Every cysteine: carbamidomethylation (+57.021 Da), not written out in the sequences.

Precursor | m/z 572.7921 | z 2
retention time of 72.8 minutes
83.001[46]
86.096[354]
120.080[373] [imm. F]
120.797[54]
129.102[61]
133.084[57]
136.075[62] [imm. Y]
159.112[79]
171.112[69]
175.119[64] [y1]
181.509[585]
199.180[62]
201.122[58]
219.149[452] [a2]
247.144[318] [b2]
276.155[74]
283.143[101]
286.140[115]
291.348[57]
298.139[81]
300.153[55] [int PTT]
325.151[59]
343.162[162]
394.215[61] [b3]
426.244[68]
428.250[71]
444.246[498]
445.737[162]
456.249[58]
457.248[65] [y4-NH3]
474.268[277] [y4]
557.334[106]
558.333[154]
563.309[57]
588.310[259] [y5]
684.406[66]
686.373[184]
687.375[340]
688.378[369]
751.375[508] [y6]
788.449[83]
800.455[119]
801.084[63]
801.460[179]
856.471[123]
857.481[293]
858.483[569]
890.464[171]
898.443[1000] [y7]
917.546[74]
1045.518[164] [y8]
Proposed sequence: VFFYNPTTR
Reliability: 99%
Modified residues: none
Error: -1.4 ppm
Bonds covered: 6 of 8
From protein: Transcription elongation regulator 1 (TCERG1, O14776)
Protein's organism: Homo sapiens
Precursor neutral mass: 1143.570 Da
Order not shown by the fragments: P6-T8

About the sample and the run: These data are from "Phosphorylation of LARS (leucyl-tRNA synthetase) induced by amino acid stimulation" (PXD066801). The sample comes from Homo sapiens. Protease for the digest: trypsin. The mass spectrometer used for acquisition was Orbitrap Eclipse.